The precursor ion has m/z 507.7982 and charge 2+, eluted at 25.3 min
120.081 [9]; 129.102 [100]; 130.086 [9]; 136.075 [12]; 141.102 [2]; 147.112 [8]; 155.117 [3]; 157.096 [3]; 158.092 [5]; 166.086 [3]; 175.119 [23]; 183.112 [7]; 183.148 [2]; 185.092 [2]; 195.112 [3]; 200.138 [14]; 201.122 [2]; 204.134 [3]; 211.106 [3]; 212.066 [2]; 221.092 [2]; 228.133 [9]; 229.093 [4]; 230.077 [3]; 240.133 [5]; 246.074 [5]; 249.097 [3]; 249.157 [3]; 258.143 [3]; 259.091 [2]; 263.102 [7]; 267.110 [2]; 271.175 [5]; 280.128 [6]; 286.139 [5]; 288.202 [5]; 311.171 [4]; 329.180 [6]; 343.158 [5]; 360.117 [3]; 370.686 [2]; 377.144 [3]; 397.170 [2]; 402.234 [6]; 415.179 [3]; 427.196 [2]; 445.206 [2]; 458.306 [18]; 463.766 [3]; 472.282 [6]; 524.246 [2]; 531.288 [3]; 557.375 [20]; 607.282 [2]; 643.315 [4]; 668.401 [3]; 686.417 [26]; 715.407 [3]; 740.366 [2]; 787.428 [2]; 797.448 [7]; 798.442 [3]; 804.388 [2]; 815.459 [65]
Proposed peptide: AKEEVGLLR
Reliability: very strong, 99%
Calculated mass: 1013.5869 Da; Error: -5.0 ppm; Share of listed intensity explained: 69%; Measured neutral mass: 1013.582 Da; Stretches of unproven order: G6-L7
Fragment matches: 129.10: VG-CO internal, 157.10: VG internal, 158.09: y1-NH3, 175.12: y1, 183.11: b2-NH3, 200.14: b2, 240.13: KE-H2O internal, 258.14: KE internal, 259.09: EE internal, 271.18: y2-NH3, 286.14: EVG internal, 288.20: y2, 311.17: b3-H2O, 329.18: b3, 415.18: EEVG internal, 458.31: y4, 463.77: y8-NH3^2, 472.28: y8^2, 557.38: y5, 668.40: y6-H2O, 686.42: y6, 797.45: y7-H2O, 815.46: y7

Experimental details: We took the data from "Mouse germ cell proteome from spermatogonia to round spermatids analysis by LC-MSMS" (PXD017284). Organism of origin: Mus musculus. Sample conditions: material: male germ cells; fraction: fraction 1. Digested with trypsin. Instrument = Q Exactive HF; fragmentation = HCD.